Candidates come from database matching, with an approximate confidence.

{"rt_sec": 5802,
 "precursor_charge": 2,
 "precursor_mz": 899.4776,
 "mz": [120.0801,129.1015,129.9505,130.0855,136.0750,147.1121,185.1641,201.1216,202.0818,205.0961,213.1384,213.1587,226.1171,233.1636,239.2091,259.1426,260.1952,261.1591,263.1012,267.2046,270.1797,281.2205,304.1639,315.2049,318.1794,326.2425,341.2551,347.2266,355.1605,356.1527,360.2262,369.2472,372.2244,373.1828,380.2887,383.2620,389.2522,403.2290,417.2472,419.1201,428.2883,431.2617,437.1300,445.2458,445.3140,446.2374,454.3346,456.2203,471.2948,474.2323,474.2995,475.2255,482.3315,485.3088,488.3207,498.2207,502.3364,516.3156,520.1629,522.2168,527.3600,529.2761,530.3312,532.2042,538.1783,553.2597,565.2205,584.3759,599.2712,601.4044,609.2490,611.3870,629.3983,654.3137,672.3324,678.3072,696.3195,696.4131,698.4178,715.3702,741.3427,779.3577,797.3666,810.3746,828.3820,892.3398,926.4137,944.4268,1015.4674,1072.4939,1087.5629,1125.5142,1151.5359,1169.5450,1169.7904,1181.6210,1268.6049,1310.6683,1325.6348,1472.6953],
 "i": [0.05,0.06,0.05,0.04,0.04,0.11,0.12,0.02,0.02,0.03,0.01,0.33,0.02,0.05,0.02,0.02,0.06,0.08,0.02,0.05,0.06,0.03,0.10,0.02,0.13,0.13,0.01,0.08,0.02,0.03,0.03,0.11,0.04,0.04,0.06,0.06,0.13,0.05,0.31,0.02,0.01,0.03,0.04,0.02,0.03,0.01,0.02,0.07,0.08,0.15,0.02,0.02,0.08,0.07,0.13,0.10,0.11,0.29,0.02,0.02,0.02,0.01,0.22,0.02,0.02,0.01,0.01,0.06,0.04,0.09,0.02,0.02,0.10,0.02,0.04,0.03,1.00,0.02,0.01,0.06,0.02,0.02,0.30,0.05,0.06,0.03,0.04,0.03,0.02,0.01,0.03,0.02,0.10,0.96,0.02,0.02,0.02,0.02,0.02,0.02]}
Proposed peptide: IVLFGVPGAFTPTC[+47.9847]SIK (moderate, 70%); or IVIFGVPGAFTPTC[+47.9847]SLK (very weak, 20%)
Mass alone cannot separate the I and L versions.
Assignments, assuming the first:
147.1121  y1
260.1952  y2
347.2266  y3
498.2207  y4
599.2712  y5
696.3195  y6
797.3666  y7
944.4268  y8
1015.4674  y9
1072.4939  y10
1169.5450  y11
1268.6049  y12
1325.6348  y13
1472.6953  y14
213.1587  b2
326.2425  b3
530.3312  b5
629.3983  b6
129.1015  y1-H2O
130.0855  y1-NH3
678.3072  y6-H2O
779.3577  y7-H2O
1151.5359  y11-H2O
654.3137  y13-H2O++
611.3870  b6-H2O
185.1641  a2
502.3364  a5
601.4044  a6
201.1216  internal SI
205.0961  internal FG
226.1171  internal PGA
233.1636  internal LF-CO
261.1591  internal LF
304.1639  internal FGV
318.1794  internal LFG
360.2262  internal VLF
373.1828  internal PGAF
417.2472  internal VLFG
437.1300  internal PTC[+47.9847]S
474.2323  internal PGAFT
120.0801  F immonium

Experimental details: Taxon: Marchantia polymorpha. Recorded for this sample: run type: fraction series; material: thallus with rhizoids; pooled conditions: Tak-1, Tak-2, Mpfer-1, Mpmri-1; extract: strong cation exchange fractionation; fraction: SCX fraction 5. Proteins were cut into peptides with trypsin. Note that the data were acquired on Q Exactive Plus with HCD fragmentation.